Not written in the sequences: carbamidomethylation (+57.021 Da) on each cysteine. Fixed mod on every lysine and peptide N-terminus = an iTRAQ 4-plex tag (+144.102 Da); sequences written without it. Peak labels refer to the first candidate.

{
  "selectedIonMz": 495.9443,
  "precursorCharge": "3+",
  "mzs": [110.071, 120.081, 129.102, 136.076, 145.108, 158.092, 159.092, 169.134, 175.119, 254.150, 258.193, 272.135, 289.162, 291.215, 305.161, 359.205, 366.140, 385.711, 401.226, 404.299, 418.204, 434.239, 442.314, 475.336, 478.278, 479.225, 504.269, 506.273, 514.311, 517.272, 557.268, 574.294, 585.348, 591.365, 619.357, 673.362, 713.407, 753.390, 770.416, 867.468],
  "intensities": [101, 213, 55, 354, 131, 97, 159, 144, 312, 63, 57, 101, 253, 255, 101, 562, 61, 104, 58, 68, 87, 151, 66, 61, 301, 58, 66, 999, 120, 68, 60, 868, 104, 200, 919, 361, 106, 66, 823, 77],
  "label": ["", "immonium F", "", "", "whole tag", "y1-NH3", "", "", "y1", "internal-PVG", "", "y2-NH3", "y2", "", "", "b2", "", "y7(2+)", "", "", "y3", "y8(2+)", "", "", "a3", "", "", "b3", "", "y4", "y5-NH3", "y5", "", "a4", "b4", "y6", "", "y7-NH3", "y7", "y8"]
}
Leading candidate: VDFLPPVGVENR (confidence 99%)
Molecular formula: C65[13C]3H108N17[15N]O19
Calculated mass: 1484.8109 Da
Bond coverage: 10 of 11
Precursor neutral mass: 1484.811 Da
Stretches of unproven order: V1-D2

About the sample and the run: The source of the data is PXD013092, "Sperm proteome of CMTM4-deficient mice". The specimen is from Mus musculus. The sample: material: sperm; itraq mix: Cmtm4 knockout and wild type. Digested with trypsin. Acquisition instrument: Q Exactive.